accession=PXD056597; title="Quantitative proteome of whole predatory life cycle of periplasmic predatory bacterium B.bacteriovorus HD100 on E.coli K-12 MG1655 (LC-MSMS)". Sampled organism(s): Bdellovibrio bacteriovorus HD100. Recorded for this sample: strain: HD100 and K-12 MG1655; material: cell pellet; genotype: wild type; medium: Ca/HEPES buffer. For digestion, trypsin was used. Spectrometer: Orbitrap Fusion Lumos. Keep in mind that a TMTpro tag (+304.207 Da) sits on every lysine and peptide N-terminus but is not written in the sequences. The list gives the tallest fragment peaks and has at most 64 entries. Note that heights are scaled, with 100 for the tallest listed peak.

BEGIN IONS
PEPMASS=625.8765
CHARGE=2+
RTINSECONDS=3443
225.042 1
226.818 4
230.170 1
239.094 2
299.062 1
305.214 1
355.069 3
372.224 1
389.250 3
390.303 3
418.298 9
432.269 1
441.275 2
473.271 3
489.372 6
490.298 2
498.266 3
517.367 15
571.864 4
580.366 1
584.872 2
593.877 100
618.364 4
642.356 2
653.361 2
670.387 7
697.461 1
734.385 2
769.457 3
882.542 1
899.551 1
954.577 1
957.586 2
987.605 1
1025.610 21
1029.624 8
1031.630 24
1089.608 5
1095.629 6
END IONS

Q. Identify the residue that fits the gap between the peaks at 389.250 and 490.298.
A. The gap is 101.048, which matches threonine (T), residue mass 101.048.

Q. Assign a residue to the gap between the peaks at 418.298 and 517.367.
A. The distance between the peaks is 99.069, which fits the residue mass of valine (V), 99.068.

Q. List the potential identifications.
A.
1. LVPM(ox)TTIR (near certain)

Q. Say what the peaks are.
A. 305.21 (intact tag); 372.22 (y_3-NH3); 389.25 (y_3); 390.30 (a_1); 418.30 (b_1); 473.27 (y_4-NH3); 489.37 (a_2); 490.30 (y_4); 517.37 (b_2); 593.88 (parent-CH4SO^2); 670.39 (y_6-CH4SO); 697.46 (b_4-CH4SO); 734.39 (y_6); 769.46 (y_7-CH4SO); 899.55 (b_6-CH4SO)